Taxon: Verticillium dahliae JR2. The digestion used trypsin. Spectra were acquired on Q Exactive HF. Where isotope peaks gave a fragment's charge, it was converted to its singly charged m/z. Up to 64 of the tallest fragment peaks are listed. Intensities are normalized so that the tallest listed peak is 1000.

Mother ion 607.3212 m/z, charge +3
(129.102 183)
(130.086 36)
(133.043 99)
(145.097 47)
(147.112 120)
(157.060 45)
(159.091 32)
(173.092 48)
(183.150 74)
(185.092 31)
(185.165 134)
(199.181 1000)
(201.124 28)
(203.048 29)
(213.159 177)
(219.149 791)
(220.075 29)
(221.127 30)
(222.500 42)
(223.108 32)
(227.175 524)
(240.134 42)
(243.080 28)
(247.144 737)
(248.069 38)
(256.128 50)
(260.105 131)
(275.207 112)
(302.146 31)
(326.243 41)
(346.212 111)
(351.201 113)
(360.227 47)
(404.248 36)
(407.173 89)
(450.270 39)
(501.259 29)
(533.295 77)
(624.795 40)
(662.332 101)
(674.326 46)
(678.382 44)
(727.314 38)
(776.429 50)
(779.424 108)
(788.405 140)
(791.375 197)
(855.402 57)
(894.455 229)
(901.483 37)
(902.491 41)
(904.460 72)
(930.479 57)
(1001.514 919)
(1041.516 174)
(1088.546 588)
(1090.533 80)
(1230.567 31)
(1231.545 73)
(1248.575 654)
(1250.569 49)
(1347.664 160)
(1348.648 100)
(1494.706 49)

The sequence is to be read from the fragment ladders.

The precursor appears at m/z 607.3212 with charge 3+; its neutral mass is 1818.942 Da.

In the y series, reading runs from the C-terminus and begins at water plus a proton (19.018):
y1 147.112: +128.094 = K
y2 275.207: +128.095 = K
y3 404.248: +129.041 = E
y4 533.295: +129.047 = E
y5 662.332: +129.037 = E
y6 791.375: +129.043 = E
y7 904.460: +113.085 = L/I
y8 1001.514: +97.054 = P
y9 1088.546: +87.032 = S
y10 1248.575: +160.029 = C(+57.02)
y12 1494.706: +246.131 = a gap (could be F + V, in either order)
Spacing between the final y ion and MH+: 325.24 = a stretch that the mass alone does not identify

b series, N-terminal end first, starting from the mass of a proton (1.007):
b2 227.175: +226.168 = a mass that would fit L/I + L/I
b3 326.243: +99.068 = V

Partial sequence: [226.168]V[246.131]C[Carbamidomethyl]SPLEEEEKK. L is written for L/I.

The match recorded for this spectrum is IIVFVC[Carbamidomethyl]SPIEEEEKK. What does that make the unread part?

226.168 Da is II, whose residues add up to 226.168.
246.131 Da is FV, whose residues add up to 246.137.
Total: 1818.944 Da calculated, 1818.942 Da from the precursor.

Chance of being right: 99%
Peak labels: 129.102: y1-H2O, 130.086: y1-NH3, 133.043: Imm-C(cam), 147.112: y1, 185.092: internal-SP, 185.165: internal-IV-CO, 199.181: a2, 213.159: internal-IV, 219.149: internal-VF-CO, 220.075: internal-C[Carbamidomethyl]S-CO, 227.175: b2, 247.144: internal-VF, 248.069: internal-C[Carbamidomethyl]S, 260.105: internal-VC[Carbamidomethyl], 275.207: y2, 326.243: b3, 346.212: internal-VFV, 360.227: internal-IVF, 404.248: y3, 407.173: internal-FVC[Carbamidomethyl], 501.259: y8(2+), 533.295: y4, 624.795: y10(2+), 662.332: y5, 674.326: y11(2+), 727.314: internal-PIEEEE, 791.375: y6, 904.460: y7, 1001.514: y8, 1088.546: y9, 1230.567: y10-H2O, 1231.545: y10-NH3, 1248.575: y10, 1494.706: y12